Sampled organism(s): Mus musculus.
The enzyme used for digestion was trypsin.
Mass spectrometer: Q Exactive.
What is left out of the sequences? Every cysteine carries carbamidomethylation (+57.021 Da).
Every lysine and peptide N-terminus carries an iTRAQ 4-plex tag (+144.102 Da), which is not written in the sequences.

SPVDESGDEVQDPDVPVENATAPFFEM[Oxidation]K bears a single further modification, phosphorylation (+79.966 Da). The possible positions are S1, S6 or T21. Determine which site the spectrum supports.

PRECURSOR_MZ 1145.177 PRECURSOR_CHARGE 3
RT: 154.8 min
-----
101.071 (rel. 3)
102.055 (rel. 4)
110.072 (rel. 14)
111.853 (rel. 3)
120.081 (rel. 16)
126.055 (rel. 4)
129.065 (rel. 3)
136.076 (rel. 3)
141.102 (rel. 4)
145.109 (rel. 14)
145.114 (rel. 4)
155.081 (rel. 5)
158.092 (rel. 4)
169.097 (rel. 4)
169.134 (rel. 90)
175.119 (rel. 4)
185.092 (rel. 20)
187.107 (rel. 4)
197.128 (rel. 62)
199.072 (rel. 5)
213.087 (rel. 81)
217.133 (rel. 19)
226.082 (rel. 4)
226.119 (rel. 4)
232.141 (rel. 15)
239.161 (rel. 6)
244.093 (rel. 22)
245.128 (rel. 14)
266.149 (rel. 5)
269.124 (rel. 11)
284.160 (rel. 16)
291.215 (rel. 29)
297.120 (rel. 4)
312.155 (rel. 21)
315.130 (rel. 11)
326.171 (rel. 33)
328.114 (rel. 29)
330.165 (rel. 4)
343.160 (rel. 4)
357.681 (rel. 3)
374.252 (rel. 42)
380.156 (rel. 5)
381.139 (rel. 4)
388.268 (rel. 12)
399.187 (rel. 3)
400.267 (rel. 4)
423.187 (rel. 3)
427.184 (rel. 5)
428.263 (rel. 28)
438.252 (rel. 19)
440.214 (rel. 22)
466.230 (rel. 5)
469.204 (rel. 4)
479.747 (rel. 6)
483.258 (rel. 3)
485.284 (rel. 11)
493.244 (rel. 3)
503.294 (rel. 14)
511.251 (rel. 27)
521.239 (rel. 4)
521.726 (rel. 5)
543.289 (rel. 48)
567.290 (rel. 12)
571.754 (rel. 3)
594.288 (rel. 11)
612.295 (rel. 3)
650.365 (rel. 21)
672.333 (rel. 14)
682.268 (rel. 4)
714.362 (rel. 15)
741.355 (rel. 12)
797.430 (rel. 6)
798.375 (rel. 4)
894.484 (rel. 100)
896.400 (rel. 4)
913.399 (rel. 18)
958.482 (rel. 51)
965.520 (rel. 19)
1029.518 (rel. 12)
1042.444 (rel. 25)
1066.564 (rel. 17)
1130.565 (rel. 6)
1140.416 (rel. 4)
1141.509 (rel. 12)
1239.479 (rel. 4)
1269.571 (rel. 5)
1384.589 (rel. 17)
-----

Fits S6, not S1: b1 at 232.141, b3 at 428.263 and b4 at 543.289. For y8 at 1130.565, b9 at 1140.416 and b10 at 1239.479, S6 gives a match and placement on T21 gives none. Site: S6. Peptide: SPVDES[Phospho]GDEVQDPDVPVENATAPFFEM[Oxidation]K.

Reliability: very high
Assignments:
291.215 y1
438.252 y2
567.290 y3
714.362 y4
357.681 y4^2+
958.482 y6
479.747 y6^2+
1029.518 y7
1130.565 y8
232.141 b1
428.263 b3
543.289 b4
672.333 b5
1140.416 b9
1239.479 b10
374.252 y2-CH4SO
503.294 y3-CH4SO
650.365 y4-CH4SO
797.430 y5-CH4SO
894.484 y6-CH4SO
965.520 y7-CH4SO
1066.564 y8-CH4SO
741.355 b6-H3PO4
798.375 b7-H3PO4
913.399 b8-H3PO4
1042.444 b9-H3PO4
1141.509 b10-H3PO4
1384.589 b12-H3PO4
400.267 a3
297.120 int. ENA-H2O
312.155 int. PVD
315.130 int. ENA
326.171 int. PVE
328.114 int. DPD
343.160 int. VQD
427.184 int. DPDV
440.214 int. VQDP
511.251 int. PVENA
521.239 int. PFFE
612.295 int. PVENAT
101.071 imm(Q)
102.055 imm(E)
120.081 imm(F)
145.109 whole tag